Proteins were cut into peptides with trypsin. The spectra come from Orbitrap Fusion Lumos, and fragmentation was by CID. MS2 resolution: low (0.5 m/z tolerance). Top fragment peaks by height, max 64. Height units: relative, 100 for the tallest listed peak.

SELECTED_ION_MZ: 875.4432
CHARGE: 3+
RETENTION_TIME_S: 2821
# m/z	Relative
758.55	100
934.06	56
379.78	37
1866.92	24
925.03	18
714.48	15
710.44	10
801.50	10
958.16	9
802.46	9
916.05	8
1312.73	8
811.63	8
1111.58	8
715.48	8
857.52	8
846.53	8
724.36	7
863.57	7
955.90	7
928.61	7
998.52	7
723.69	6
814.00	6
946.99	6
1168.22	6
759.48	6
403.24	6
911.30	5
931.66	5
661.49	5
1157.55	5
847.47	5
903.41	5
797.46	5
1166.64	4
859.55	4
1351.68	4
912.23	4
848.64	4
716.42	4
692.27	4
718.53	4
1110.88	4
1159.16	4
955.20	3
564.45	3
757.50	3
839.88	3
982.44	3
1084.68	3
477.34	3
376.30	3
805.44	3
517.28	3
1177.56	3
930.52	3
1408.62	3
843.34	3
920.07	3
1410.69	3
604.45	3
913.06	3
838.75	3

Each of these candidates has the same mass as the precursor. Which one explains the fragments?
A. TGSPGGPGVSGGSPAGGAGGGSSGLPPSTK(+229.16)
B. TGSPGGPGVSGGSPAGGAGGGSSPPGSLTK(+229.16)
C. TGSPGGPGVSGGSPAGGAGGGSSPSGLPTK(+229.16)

A, peptide TGSPGGPGVSGGSPAGGAGGGSSGLPPSTK(+229.16).

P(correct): 99%
Peak identities: y1 (376.30) | y2 (477.34) | y3 (564.45) | y4 (661.49) | y5 (758.55) | y5++ (379.78) | y7 (928.61) | y17++ (814.00) | y18++ (857.52) | y21++ (958.16) | b9 (710.44) | b10 (797.46) | b13 (998.52) | b15 (1166.64) | b18 (1351.68) | b19 (1408.62) | b25 (1866.92) | b25++ (934.06) | b26++ (982.44) | b20-H2O++ (724.36) | b25-H2O++ (925.03) | y5 M+1 (759.48)